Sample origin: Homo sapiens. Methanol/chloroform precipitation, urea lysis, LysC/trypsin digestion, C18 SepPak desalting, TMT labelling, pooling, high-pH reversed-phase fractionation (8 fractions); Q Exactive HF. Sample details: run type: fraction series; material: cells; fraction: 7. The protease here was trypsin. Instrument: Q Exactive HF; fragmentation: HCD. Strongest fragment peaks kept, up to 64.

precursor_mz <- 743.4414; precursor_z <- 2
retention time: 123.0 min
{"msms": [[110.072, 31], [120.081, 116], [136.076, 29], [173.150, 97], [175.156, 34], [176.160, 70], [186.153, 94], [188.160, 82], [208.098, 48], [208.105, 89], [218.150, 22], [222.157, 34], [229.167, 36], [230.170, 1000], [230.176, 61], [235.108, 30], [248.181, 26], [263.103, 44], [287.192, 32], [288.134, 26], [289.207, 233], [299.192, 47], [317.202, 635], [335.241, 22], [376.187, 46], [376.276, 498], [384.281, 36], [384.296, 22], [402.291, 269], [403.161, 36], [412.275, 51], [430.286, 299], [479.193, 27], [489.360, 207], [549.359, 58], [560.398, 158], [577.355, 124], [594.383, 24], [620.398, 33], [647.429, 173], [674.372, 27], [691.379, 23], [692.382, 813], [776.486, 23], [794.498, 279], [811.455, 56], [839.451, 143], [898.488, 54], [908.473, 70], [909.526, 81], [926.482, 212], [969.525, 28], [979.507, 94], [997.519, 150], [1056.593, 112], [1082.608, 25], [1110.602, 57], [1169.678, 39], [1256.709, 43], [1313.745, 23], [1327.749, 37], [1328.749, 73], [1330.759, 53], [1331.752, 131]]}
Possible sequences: {"(+229.16)-SIFDFSALK(+229.16)": "99%"}
Modifications: a TMT 6/10/11-plex tag on the N-terminus and a TMT 6/10/11-plex tag on K9
Precursor mass error: +2.5 ppm
Intensity explained: 81%
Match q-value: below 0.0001
Protein: Phosphoglucomutase-1 (PGM1, P36871)
Precursor neutral mass: 1484.868 Da
Labelled peaks: y1+ 376.276; y2+ 489.360; y3+ 560.398; y4+ 647.429; y5+ 794.498; y6+ 909.526; y7+ 1056.593; y8+ 1169.678; b1+ 317.202; b2+ 430.286; b3+ 577.355; b4+ 692.382; b5+ 839.451; b6+ 926.482; b7+ 997.519; b8+ 1110.602; y5-H2O+ 776.486; b2-H2O+ 412.275; b4-H2O+ 674.372; b6-H2O+ 908.473; b7-H2O+ 979.507; a1+ 289.207; a2+ 402.291; a3+ 549.359; a5+ 811.455; a6+ 898.488; a7+ 969.525; a8+ 1082.608; FS internal 235.108; FD internal 263.103; IFD internal 376.187; Imm-F 120.081; cleaved tag 230.170